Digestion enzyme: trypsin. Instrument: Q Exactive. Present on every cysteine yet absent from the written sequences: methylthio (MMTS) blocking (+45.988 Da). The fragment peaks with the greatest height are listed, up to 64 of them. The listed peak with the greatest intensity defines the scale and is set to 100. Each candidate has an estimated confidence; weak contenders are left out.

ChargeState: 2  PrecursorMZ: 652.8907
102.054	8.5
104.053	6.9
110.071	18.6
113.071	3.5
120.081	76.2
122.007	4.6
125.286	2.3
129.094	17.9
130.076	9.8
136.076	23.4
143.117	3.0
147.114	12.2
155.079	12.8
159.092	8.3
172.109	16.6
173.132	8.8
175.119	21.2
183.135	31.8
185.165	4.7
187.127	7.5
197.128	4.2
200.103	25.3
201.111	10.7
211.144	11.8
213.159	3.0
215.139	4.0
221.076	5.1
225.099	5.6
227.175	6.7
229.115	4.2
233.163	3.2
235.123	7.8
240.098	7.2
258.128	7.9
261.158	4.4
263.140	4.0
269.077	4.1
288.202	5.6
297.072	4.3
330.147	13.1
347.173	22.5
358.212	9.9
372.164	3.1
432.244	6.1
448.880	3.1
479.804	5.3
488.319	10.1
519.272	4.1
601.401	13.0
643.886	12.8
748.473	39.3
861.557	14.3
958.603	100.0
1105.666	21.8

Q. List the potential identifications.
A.
1) QAFPIFLSILR | firm, 99%

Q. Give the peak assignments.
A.
y8: 958.603
Imm-F: 120.081
y6: 748.473
b2: 200.103
b3: 347.173
y9: 1105.666
y1: 175.119
a2: 172.109
y7: 861.557
b3-NH3: 330.147
y5: 601.401
prec-H2O++: 643.886
int PI: 211.144
y4: 488.319
int FPI: 358.212
int IL: 227.175
y2: 288.202
y8++: 479.804
int IF: 261.158
int IF-CO: 233.163

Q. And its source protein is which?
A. Caspase 9 (A0A8V0ZGA5), residues 123 to 133; the same sequence is also encoded elsewhere (other genes: 1).

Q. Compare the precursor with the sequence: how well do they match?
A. The calculated value is m/z 652.8899, and the resulting error is +1.2 ppm.